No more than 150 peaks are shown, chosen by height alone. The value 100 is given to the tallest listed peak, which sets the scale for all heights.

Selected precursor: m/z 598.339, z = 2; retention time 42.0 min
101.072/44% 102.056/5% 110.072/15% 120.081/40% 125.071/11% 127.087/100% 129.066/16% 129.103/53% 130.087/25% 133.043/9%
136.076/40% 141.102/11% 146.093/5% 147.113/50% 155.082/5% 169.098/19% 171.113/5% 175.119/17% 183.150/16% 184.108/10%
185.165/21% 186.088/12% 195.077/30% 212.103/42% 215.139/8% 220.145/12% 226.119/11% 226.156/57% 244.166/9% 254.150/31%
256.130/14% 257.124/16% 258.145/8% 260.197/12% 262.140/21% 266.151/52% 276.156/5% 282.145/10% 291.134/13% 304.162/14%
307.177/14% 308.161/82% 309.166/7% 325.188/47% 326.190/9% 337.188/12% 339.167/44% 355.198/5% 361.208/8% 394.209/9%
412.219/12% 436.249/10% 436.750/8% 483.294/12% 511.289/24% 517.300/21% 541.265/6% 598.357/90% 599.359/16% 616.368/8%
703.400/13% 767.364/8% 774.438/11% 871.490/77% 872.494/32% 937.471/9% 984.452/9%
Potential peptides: {"NPLPASVGVVDK": "secure"}
Mods: none
Formula: C53H90N14O17
Explained intensity: 43%
Bonds covered: 9 of 11
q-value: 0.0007
Protein match: SERPINE1 mRNA binding protein 1 (SERBP1, A0A9L0T4W1)
Residues: 80-91
Species: Equus caballus
Measured neutral mass: 1194.663 Da
Fragment annotation: 147.113 (y1+) | 262.140 (y2+) | 361.208 (y3+) | 517.300 (y5+) | 616.368 (y6+) | 703.400 (y7+) | 774.438 (y8+) | 871.490 (y9+) | 436.249 (y9++) | 212.103 (b2+) | 325.188 (b3+) | 129.103 (y1-H2O+) | 130.087 (y1-NH3+) | 195.077 (b2-NH3+) | 307.177 (b3-H2O+) | 308.161 (b3-NH3+) | 184.108 (a2+) | 256.130 (internal-PAS) | 258.145 (internal-ASV) | 355.198 (internal-PASV) | 412.219 (internal-PASVG) | 511.289 (internal-PASVGV) | 309.166 (b3-NH3+ isotope) | 326.190 (b3+ isotope) | 436.750 (y9++ isotope) | 872.494 (y9+ isotope)

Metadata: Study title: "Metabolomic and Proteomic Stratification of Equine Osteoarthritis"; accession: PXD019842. The specimen is from Equus caballus. Sample details: material: synovial fluid; extract: ProteoMiner depleted. Enzyme: trypsin. Source instrument: Q Exactive.